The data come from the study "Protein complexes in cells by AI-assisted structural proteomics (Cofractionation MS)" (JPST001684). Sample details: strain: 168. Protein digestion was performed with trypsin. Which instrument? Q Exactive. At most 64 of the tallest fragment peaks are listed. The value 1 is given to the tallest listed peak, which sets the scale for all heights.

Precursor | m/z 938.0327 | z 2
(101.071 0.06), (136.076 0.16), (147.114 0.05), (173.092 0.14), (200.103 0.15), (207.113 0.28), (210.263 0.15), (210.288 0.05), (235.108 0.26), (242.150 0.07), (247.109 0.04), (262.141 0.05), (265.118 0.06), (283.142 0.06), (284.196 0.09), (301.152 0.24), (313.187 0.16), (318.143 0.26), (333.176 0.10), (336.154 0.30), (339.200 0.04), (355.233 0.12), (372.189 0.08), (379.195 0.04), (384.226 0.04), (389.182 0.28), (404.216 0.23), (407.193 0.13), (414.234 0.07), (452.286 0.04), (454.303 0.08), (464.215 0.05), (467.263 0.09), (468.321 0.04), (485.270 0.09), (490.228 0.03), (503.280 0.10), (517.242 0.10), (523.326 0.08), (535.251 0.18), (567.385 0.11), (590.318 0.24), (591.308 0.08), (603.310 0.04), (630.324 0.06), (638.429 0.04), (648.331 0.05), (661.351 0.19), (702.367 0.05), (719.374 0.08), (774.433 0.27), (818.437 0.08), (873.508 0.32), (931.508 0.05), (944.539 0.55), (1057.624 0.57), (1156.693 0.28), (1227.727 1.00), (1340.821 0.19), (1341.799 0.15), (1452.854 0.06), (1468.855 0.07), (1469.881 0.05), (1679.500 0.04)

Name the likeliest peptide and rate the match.
AYTAQIAVLAVLASVAADK, probability 99%

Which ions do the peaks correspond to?
101.071 imm Q | 136.076 imm Y | 147.114 y1 | 173.092 int(TA) | 200.103 int(AQ) | 207.113 a2 | 235.108 b2 | 242.150 int(QI) | 247.109 int(YT-H2O) | 262.141 y2 | 265.118 int(YT) | 283.142 int(TAQ-H2O) | 284.196 int(IAV) | 301.152 int(TAQ) | 313.187 int(AQI) | 318.143 b3-H2O | 333.176 y3 | 336.154 b3 | 355.233 int(AVLA) | 379.195 a4 | 384.226 int(AQIA) | 389.182 b4-H2O | 404.216 y4 | 407.193 b4 | 414.234 int(TAQI) | 464.215 int(YTAQ) | 485.270 y5-H2O | 503.280 y5 | 517.242 b5-H2O | 535.251 b5 | 590.318 y6 | 630.324 b6-H2O | 648.331 b6 | 661.351 y7 | 719.374 b7 | 774.433 y8 | 818.437 b8 | 873.508 y9 | 931.508 b9 | 944.539 y10 | 1057.624 y11 | 1156.693 y12 | 1227.727 y13 | 1340.821 y14 | 1468.855 y15